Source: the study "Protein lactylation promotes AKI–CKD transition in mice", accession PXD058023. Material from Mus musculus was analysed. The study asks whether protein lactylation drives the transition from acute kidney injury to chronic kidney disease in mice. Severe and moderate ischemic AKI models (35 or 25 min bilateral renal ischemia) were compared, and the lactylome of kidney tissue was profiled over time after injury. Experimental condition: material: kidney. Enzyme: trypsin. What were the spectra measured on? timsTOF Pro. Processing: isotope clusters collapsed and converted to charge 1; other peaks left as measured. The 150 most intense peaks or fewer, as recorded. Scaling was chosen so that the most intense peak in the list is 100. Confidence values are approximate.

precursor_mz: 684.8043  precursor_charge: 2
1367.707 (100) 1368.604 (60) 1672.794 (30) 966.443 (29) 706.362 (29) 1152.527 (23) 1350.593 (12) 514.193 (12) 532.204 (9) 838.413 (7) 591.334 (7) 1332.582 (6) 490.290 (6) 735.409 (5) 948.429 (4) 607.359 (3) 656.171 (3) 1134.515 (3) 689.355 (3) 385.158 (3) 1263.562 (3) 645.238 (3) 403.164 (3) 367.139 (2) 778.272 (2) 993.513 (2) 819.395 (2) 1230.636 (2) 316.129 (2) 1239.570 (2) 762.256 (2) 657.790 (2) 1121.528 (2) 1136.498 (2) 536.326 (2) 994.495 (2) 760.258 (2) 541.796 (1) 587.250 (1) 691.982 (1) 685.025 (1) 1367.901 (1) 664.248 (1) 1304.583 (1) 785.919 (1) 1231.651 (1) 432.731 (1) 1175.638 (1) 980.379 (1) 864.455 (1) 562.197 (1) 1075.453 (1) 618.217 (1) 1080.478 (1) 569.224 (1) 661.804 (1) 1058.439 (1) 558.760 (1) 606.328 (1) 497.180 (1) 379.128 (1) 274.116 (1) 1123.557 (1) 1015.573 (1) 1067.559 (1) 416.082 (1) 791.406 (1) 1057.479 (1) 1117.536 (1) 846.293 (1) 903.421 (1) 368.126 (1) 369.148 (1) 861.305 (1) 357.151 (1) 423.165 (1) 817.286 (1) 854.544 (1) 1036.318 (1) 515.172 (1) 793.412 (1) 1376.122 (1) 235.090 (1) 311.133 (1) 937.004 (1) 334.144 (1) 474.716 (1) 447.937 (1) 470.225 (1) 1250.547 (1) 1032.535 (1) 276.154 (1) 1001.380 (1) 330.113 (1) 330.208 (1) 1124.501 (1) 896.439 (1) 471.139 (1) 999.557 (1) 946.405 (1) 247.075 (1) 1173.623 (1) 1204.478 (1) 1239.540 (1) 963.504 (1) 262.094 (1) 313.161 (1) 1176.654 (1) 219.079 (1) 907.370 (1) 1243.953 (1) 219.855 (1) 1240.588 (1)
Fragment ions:
276.154	y2
490.290	y3
591.334	y4
706.362	y5
966.443	y7
1152.527	y8
1239.570	y9
403.164	b3
532.204	b4
778.272	b6
819.395	y6-H2O
948.429	y7-H2O
474.716	y7-H2O++
1134.515	y8-H2O
385.158	b3-H2O
514.193	b4-H2O
645.238	b5-H2O
760.258	b6-H2O
861.305	b7-H2O
1075.453	b8-H2O
1204.478	b9-H2O
1368.604	parent
562.197	internal-WEMD
Call: ESWEMDTK[hydroxyisobutyryl]EK [90%]
Modifications: hydroxyisobutyrylation on K8
Molecular formula: C58H89N13O23S
Share of listed intensity explained: 45%
From protein: Peptidyl-prolyl cis-trans isomerase FKBP5 (Fkbp5, Q64378)
Position in protein: 255-264
Taxon: Mus musculus